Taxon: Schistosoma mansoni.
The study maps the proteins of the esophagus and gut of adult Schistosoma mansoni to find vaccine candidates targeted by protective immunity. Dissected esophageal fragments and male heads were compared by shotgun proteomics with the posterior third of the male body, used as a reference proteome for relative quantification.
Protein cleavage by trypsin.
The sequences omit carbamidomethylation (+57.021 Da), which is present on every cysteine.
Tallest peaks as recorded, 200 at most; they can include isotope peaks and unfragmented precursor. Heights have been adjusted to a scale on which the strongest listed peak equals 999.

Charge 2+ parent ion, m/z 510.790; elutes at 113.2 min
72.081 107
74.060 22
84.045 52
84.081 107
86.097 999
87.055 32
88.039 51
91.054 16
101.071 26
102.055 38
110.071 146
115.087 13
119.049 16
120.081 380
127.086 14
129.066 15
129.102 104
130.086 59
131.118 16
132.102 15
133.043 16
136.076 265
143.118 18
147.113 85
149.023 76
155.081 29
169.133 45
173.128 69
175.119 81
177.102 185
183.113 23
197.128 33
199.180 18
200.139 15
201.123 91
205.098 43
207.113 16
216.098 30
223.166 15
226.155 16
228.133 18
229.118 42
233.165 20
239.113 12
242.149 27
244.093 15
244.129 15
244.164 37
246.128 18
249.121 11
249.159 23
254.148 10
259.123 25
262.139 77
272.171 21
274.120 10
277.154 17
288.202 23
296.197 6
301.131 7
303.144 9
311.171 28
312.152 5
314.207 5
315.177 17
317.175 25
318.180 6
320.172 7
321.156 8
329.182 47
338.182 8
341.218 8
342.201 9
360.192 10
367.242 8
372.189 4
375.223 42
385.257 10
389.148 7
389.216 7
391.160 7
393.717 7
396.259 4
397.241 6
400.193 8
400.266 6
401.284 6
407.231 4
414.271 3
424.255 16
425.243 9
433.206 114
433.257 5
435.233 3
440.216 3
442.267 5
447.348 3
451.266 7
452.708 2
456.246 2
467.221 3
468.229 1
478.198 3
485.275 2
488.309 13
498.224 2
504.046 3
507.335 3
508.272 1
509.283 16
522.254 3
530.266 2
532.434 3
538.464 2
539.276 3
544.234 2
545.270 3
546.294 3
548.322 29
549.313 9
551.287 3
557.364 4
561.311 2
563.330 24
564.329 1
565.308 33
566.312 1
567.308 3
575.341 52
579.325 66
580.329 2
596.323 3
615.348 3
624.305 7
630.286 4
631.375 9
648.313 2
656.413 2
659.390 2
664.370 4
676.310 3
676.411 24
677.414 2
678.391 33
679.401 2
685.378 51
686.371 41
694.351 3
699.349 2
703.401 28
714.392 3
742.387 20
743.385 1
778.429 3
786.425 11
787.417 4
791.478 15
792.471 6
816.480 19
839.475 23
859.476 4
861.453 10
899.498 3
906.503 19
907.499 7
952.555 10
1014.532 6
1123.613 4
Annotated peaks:
84.045,Q-NH3 immonium
84.081,K-NH3 immonium
86.097,L/I immonium
88.039,D immonium
101.071,Q immonium
120.081,F immonium
129.102,y1-H2O
130.086,y1-NH3
147.113,y1
173.128,int(SL-CO)
177.102,a2
183.113,int(SL-H2O)
201.123,int(SL)
205.098,b2
216.098,int(QS)
229.118,int(ID)
242.149,int(IQ)
244.129,y2-H2O
262.139,y2
296.197,int(SLI-H2O)
311.171,int(IQS-H2O)
314.207,int(SLI)
329.182,int(IQS)
342.201,int(LID)
375.223,y3
389.216,int(FIQ)
442.267,int(IQSL)
488.309,y4
575.341,y5
686.371,y6-NH3
703.401,y6
816.480,y7
Rank 1: GFIQSLIDK [99%]
Mods: none | Formula: C47H77N11O14 | Calculated mass: 1019.5651 Da | Share of listed intensity explained: 55% | Bond coverage: 7 of 8 | Protein match: Mitochondrial import inner membrane translocase subunit TIM44 (A0A3Q0KQU6) | Location: 34-42